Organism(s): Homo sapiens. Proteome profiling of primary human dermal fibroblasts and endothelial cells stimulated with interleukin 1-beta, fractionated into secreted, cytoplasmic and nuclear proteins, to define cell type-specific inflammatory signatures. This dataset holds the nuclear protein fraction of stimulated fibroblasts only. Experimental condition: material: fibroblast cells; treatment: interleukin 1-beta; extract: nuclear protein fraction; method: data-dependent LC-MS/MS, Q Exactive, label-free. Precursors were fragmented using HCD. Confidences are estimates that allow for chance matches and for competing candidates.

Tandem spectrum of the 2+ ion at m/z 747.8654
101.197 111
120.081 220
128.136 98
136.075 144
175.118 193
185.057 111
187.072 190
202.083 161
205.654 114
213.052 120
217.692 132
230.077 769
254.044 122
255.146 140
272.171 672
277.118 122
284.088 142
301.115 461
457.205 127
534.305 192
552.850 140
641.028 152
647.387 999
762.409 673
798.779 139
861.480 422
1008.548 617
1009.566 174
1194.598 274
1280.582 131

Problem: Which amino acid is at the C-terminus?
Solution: Residue: arginine (R).

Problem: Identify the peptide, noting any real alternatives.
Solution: NDAGEFVDLYVPR (prob. 99%)

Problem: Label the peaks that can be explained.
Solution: 120.081: imm F; 136.075: imm Y; 175.118: y1; 187.072: internal DA; 202.083: a2; 213.052: b2-NH3; 230.077: b2; 255.146: y2-NH3; 272.171: y2; 277.118: internal EF; 284.088: b3-NH3; 301.115: b3; 534.305: y4; 647.387: y5; 762.409: y6; 861.480: y7; 1008.548: y8; 1194.598: y10

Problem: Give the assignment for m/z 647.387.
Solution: At m/z 647.387 the ion is y5, which denotes the last 5 residues (LYVPR), charge 1+.

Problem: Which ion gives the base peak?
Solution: The signal at m/z 647.387 is annotated y5: the last 5 residues (LYVPR), charge 1+.

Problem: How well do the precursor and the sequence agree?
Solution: That is an error of +0.8 ppm, since the calculated m/z is 747.8648.

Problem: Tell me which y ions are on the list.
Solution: y1, y2, y4, y5, y6, y7, y8 and y10.